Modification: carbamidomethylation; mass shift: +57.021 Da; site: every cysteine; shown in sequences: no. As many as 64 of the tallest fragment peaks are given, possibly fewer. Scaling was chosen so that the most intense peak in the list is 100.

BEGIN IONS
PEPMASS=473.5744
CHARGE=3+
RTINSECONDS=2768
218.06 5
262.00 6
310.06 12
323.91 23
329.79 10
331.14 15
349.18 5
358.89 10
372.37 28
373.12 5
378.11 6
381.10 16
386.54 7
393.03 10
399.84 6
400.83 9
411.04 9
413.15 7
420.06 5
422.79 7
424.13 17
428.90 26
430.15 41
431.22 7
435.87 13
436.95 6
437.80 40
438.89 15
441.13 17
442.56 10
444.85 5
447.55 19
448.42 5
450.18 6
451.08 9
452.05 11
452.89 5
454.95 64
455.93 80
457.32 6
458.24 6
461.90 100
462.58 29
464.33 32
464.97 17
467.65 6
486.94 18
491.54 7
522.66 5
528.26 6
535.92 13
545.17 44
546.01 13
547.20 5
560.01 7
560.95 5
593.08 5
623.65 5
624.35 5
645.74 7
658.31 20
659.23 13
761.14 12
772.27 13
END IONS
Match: KSDDNSNLDVLAK (prob. 99%)
Mods: none; Elemental formula: C58H99N17O24; Calculated mass: 1417.7049 Da; Backbone bonds with an ion: 7 of 12; From protein: Uncharacterized protein (A0A220K8L1); Location: 151-163; Measured neutral mass: 1417.701 Da; Order taken from the database: S2-S6, A12-K13
Interpreted peaks: 218.06 -> y2; 331.14 -> y3; 430.15 -> y4; 545.17 -> y5; 658.31 -> y6; 329.79 -> y6++; 772.27 -> y7; 645.74 -> y12++; 323.91 -> b6++; 761.14 -> b7; 381.10 -> b7++; 437.80 -> b8++; 413.15 -> y4-NH3; 431.22 -> y4 isotope; 546.01 -> y5 isotope

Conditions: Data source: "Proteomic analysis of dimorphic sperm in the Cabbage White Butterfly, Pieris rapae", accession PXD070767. Sample origin: Pieris rapae rapae. Conditions of this sample: health: wild-caught adult male. The protease here was trypsin. Instrument: Orbitrap Fusion Lumos (fragmentation by CID). MS2 resolution: low (0.5 m/z tolerance).